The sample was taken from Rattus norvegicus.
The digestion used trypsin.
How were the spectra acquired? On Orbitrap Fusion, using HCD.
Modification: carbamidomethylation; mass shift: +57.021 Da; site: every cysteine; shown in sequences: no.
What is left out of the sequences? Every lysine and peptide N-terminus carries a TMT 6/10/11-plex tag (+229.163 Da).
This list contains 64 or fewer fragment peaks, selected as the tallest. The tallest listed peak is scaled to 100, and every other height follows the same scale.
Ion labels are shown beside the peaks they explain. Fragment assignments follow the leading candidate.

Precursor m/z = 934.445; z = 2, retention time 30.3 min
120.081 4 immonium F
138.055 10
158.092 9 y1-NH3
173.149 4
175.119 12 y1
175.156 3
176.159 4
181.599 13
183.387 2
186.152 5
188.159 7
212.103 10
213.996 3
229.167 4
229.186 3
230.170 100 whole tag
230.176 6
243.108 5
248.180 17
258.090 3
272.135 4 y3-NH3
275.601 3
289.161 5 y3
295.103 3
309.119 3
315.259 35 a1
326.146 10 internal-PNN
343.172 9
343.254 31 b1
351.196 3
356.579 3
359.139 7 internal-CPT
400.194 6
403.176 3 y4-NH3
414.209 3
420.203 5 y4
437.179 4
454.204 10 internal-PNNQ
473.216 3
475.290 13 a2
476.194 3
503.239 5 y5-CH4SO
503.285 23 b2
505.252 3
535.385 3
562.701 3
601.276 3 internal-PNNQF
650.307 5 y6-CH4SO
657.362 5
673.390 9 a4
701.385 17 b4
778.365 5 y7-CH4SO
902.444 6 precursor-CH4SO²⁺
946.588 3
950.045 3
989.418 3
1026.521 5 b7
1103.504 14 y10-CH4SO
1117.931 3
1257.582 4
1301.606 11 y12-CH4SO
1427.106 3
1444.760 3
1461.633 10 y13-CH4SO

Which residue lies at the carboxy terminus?
Arginine, written R.

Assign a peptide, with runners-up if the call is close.
ICPTPNNQFM[Oxidation]MGGR - near certain, 98%

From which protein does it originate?
Ras GTPase-activating protein 1 (Rasa1, P50904), residues 392 to 405.

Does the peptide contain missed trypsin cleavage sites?
No missed sites.

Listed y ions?
y1, y3 and y4.

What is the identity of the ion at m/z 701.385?
It is b4 at m/z 701.385: the first 4 residues (ICPT), charge 1+.